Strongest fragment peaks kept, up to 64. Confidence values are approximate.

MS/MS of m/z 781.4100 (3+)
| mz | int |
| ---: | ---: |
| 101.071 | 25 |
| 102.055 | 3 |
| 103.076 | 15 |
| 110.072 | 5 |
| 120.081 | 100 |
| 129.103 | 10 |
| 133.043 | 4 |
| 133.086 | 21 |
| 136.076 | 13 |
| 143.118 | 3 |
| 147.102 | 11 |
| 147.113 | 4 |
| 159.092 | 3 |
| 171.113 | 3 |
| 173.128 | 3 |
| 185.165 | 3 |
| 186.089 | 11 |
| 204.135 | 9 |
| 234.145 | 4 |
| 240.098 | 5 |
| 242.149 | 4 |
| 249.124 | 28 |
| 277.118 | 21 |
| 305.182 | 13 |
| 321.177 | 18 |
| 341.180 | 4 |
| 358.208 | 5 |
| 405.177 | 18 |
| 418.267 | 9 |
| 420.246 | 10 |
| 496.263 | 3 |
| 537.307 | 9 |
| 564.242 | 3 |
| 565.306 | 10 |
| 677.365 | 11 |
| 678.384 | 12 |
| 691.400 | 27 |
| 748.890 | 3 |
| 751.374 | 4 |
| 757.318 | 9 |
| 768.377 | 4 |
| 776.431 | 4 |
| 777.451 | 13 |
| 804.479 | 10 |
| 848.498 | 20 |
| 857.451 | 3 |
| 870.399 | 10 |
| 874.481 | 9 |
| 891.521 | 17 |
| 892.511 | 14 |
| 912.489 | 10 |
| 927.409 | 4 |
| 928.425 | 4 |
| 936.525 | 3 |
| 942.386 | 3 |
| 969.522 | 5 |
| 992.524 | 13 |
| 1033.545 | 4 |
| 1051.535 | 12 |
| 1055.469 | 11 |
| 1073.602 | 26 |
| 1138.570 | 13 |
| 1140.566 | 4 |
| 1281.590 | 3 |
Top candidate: FEQLTLDGHN(deam)LPSLVC(cam)VITGK
Est. probability: 85%
Other candidates: none close
Elemental formula: C104H168N26O33S
Mass error: +4.0 ppm
Bonds covered: 9 of 20
From protein: Chitobiosyldiphosphodolichol beta-mannosyltransferase (ALG1, Q9BT22)
Residues: 302-322
Residues the ladder does not order: F1-E2, L4-L11, P12-L14, C16-V17
Annotated peaks:
mz,ion
101.071,imm(Q)
102.055,imm(E)
110.072,imm(H)
120.081,imm(F)
129.103,y1-18
133.043,imm(C(cam))
147.113,y1
204.135,y2
249.124,a2
277.118,b2
305.182,y3
405.177,b3
418.267,y4
537.307,y10^2
677.365,y6
776.431,y7
969.522,y18^2
1033.545,y19^2
1073.602,y10

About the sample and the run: The sample was sourced from Homo sapiens. Sample details: material: cell line. Digestion enzyme: trypsin. The experiment used HCD for fragmentation.